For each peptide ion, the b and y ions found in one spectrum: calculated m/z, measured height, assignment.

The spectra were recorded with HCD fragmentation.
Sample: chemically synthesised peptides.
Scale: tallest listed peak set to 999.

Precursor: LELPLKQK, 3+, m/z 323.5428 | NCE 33
147.113: 260 y1
243.134: 340 b2
275.171: 440 y2
307.205: 799 y5++
356.218: 30 b3
363.747: 20 y6++
403.266: 569 y3
516.350: 509 y4
613.403: 999 y5

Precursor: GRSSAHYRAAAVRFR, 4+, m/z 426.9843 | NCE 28
175.119: 230 y1
214.130: 80 b2
239.648: 10 y3++
298.649: 170 b6++
316.195: 30 y8+++
322.187: 100 y2
353.181: 40 b10+++
360.219: 20 y6++
370.549: 150 y9+++
376.860: 60 b11+++
380.180: 20 b7++
395.738: 160 y7++
409.883: 10 b12+++
416.235: 210 y10+++
439.914: 110 y11+++
458.231: 50 b8++
459.231: 160 b5
461.917: 270 b13+++
468.925: 210 y12+++
497.936: 999 y13+++
510.939: 90 b14+++
529.268: 40 b10++
555.320: 40 y9++
564.786: 120 b11++
596.290: 50 b6
614.321: 20 b12++

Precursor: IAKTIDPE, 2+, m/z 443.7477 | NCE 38
148.060: 60 y1
185.128: 100 b2
245.113: 999 y2
313.223: 80 b3
360.140: 90 y3
414.271: 190 b4
527.355: 40 b5
642.382: 90 b6
702.367: 40 y6
773.404: 50 y7

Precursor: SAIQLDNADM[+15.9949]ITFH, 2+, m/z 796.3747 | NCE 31
156.077: 999 y1
159.076: 370 b2
272.160: 779 b3
303.145: 470 y2
400.219: 569 b4
404.193: 799 y3
482.713: 30 y8++
513.303: 170 b5
517.277: 300 y4
628.330: 70 b6
660.798: 90 y11++
664.312: 290 y5
779.339: 440 y6
813.410: 30 b8
850.376: 350 y7
964.419: 380 y8
1079.446: 869 y9
1192.530: 759 y10
1320.589: 140 y11

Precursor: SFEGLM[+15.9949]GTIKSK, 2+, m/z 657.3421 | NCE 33
147.113: 180 y1
234.145: 410 y2
235.108: 999 b2
362.240: 320 y3
364.150: 180 b3
390.718: 60 y7++
421.172: 190 b4
447.260: 60 y8++
475.324: 140 y4
475.771: 210 y9++
534.256: 50 b5
540.292: 340 y10++
576.372: 70 y5
613.826: 170 y11++
633.393: 490 y6
681.291: 30 b6
780.428: 500 y7
893.512: 130 y8
950.534: 659 y9
1079.577: 490 y10
1167.571: 30 b11